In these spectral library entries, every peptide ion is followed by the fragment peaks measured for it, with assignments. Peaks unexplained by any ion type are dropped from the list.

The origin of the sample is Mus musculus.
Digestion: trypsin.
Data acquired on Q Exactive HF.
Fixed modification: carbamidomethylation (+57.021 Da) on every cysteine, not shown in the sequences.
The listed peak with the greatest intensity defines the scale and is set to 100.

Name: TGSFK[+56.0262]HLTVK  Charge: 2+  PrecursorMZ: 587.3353
(84.08, 87) "imm K-NH3";
(86.10, 16) "imm L/I";
(110.07, 19) "imm H";
(120.08, 39) "imm F";
(129.10, 61) "y1-H2O";
(130.09, 68) "y1-NH3";
(131.08, 30) "a2";
(147.11, 100) "y1";
(159.08, 56) "b2";
(187.14, 13) "internal LT-CO";
(215.14, 11) "internal LT";
(228.10, 20) "b3-H2O";
(246.11, 19) "b3";
(246.18, 31) "y2";
(251.15, 19) "internal HL";
(322.19, 10) "internal K[+56.0262]H";
(347.23, 51) "y3";
(419.23, 9) "internal SFK[+56.0262]";
(435.27, 8) "internal K[+56.0262]HL";
(455.74, 9) "b8-H2O(2+)";
(460.31, 29) "y4";
(464.78, 25) "y7(2+)";
(499.29, 21) "y8-H2O(2+)";
(508.30, 23) "y8(2+)";
(527.80, 10) "y9-H2O(2+)";
(536.81, 19) "y9(2+)";
(537.31, 24) "y9(2+) 13C";
(579.36, 12) "y5-H2O";
(597.37, 63) "y5";
(696.35, 13) "b6-H2O";
(781.50, 34) "y6";
(827.43, 22) "b7";
(910.47, 14) "b8-H2O";
(928.55, 20) "y7"
Confidence: high, 90%

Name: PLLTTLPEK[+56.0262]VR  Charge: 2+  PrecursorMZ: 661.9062
(175.12, 17) "y1";
(183.15, 100) "a2";
(211.14, 92) "b2";
(324.23, 17) "b3";
(407.27, 13) "b4-H2O";
(458.31, 14) "y3";
(667.38, 15) "y5-NH3";
(684.40, 96) "y5";
(797.48, 38) "y6";
(898.53, 43) "y7";
(999.57, 53) "y8";
(1112.67, 42) "y9";
(1225.74, 17) "y10"
Confidence: high, 90%

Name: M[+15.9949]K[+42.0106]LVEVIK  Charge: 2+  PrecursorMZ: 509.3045
(72.08, 31) "imm V";
(84.04, 6) "imm E-H2O";
(84.08, 74) "imm K-NH3";
(86.10, 100) "imm L/I";
(126.09, 80) "imm K(ac)-NH3";
(129.10, 42) "y1-H2O";
(130.09, 43) "y1-NH3";
(143.12, 10) "imm K(ac)";
(147.11, 72) "y1";
(254.15, 18) "b2-CH4SO";
(260.20, 36) "y2";
(318.15, 35) "b2";
(328.19, 13) "internal VEV";
(342.20, 23) "internal LVE";
(359.27, 20) "y3";
(367.24, 12) "b3-CH4SO";
(431.23, 18) "b3";
(441.27, 25) "internal LVEV";
(470.30, 9) "y4-H2O";
(477.31, 27) "parent-CH4SO(2+)";
(488.31, 20) "y4";
(530.30, 10) "b4";
(587.38, 51) "y5";
(595.34, 9) "b5-CH4SO";
(659.34, 14) "b5";
(694.41, 15) "b6-CH4SO";
(700.46, 43) "y6";
(870.56, 7) "y7"
Confidence: very high, 99%